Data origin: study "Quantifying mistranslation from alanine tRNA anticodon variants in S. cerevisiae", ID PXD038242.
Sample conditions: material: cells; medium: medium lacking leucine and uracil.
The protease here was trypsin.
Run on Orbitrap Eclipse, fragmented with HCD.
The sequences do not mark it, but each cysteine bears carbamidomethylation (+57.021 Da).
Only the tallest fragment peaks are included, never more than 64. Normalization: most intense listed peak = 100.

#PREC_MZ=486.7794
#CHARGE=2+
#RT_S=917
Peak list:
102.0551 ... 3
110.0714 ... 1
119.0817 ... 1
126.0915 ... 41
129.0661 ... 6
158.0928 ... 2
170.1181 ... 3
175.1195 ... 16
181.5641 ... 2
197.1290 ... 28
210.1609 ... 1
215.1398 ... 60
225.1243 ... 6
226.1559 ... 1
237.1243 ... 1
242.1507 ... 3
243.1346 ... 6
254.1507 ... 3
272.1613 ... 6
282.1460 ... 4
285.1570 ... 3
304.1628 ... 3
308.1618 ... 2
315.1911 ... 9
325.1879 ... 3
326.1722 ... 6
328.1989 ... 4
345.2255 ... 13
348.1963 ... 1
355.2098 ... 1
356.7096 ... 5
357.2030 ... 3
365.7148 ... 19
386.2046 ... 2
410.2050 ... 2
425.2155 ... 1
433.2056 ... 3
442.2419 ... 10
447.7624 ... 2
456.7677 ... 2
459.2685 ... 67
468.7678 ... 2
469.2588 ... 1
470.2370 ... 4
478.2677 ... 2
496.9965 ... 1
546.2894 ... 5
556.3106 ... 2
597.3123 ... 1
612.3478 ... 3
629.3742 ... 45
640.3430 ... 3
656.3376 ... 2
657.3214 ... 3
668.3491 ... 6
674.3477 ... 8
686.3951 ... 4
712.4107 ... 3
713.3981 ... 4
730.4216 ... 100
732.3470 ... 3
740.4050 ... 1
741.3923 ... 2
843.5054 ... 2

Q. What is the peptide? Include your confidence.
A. EITK(+42.01)NK(+42.01)R
Conf.: high, 90%
Other contenders: none found

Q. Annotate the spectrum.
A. a1 (102.0551) | K(ac)-NH3 immonium (126.0915) | y1-NH3 (158.0928) | y1 (175.1195) | a2 (215.1398) | b2-H2O (225.1243) | b2 (243.1346) | internal-TK(+42.01)-H2O (254.1507) | internal-TK(+42.01) (272.1613) | internal-K(+42.01)N (285.1570) | y4++ (315.1911) | b3-H2O (326.1722) | y2-NH3 (328.1989) | y2 (345.2255) | y5-H2O++ (356.7096) | y5-NH3++ (357.2030) | y5++ (365.7148) | internal-TK(+42.01)N (386.2046) | y3-NH3 (442.2419) | y3 (459.2685) | p-NH3++ (478.2677) | internal-TK(+42.01)NK(+42.01) (556.3106) | y4-NH3 (612.3478) | y4 (629.3742) | y5-H2O (712.4107) | y5-NH3 (713.3981) | y5 (730.4216) | y6 (843.5054)

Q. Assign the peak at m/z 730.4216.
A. m/z 730.4216 corresponds to y5, i.e. the last 5 residues (TKNKR), charge 1+.

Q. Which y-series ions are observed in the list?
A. y1, y2, y3, y4, y5 and y6.